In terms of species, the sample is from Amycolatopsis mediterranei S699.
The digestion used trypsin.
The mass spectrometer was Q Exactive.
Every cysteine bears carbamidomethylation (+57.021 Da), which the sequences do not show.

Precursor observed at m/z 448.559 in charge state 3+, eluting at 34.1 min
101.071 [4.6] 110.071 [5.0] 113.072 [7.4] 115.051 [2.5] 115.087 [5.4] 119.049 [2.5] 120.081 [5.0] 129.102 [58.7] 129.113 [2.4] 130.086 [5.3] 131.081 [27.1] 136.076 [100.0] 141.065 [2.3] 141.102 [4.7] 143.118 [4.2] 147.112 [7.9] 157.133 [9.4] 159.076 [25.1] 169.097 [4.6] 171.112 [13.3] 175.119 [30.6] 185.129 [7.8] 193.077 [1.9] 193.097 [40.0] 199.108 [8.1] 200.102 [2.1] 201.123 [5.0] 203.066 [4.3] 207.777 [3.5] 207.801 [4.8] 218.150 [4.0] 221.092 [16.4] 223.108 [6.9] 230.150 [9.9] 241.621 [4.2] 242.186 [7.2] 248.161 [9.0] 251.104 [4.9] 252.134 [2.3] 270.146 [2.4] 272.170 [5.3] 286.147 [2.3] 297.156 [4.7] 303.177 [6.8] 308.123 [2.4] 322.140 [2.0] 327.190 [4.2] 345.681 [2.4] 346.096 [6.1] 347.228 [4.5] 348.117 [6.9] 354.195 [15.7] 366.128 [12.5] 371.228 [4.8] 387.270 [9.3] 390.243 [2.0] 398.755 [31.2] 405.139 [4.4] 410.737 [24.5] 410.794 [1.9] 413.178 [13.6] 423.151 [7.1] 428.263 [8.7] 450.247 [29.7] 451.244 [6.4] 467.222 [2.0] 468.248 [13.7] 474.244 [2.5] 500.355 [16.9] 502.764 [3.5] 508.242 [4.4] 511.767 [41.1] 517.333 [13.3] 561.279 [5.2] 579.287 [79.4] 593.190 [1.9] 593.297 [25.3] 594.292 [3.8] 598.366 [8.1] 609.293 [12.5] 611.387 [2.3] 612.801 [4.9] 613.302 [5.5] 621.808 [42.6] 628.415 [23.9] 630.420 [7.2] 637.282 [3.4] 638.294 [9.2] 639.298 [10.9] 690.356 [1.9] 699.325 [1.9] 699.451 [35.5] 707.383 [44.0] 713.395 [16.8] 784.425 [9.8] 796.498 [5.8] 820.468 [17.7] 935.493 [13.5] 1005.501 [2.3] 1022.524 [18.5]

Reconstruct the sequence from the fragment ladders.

The precursor ion at m/z 448.559 carries charge 3+, so its neutral mass is 1342.655 Da.

y series, C-terminal end first, starting from the mass of water plus a proton (19.018):
y1 175.119: +156.101 = R
y2 303.177: +128.058 = Q
y3 450.247: +147.070 = F
y4 579.287: +129.040 = E
y5 707.383: +128.096 = K
y6 820.468: +113.085 = L/I
y7 935.493: +115.025 = D
y8 1022.524: +87.031 = S
Interval from the last y ion to the full peptide (MH+): 321.14 = a gap (residues unknown)

For the b series, read from the N-terminus and start from a proton (1.007):
b2 159.076: +158.069 = a gap, perhaps A + S, or G + T
b3 322.140: +163.064 = Y
b? 637.282: +315.142 = a gap (residues unknown)

Putting the steps together: (158.069 Da)YSDLKEFQR. This is not a full sequence. Read L as L or I.

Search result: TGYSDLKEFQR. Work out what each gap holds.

158.069 Da is TG, whose residues add up to 158.069.
Calculated mass 1342.652 Da; observed 1342.655 Da.

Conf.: 99%
Labelled peaks:
ion	m/z
Q immonium	101.071
F immonium	120.081
R immonium	129.113
a2	131.081
Y immonium	136.076
b2-18	141.065
b2	159.076
y1	175.119
int(GY-28)	193.097
int(SD)	203.066
int(GY)	221.092
int(YS-28)	223.108
int(LK)	242.186
int(YS)	251.104
y2-17	286.147
y2	303.177
int(GYS)	308.123
b3	322.140
y5-17^2+	345.681
int(YSD-18)	348.117
y5^2+	354.195
int(YSD)	366.128
int(LKE)	371.228
y6^2+	410.737
int(GYSD)	423.151
y3	450.247
y7^2+	468.248
y8-18^2+	502.764
y8^2+	511.767
y4-18	561.279
y4	579.287
y9^2+	593.297
y10-18^2+	612.801
y10-18^2+ isotope	613.302
y10^2+	621.808
b6	637.282
y5-17	690.356
y5	707.383
y6	820.468
y7	935.493
y8-17	1005.501
y8	1022.524
Likely also present: TPAQIVLR, 2+, precursor 449.28. Ions: b2 199.108, b3 270.146, y3 387.270, y4 500.355, y5 628.415, y6 699.451, y7 796.498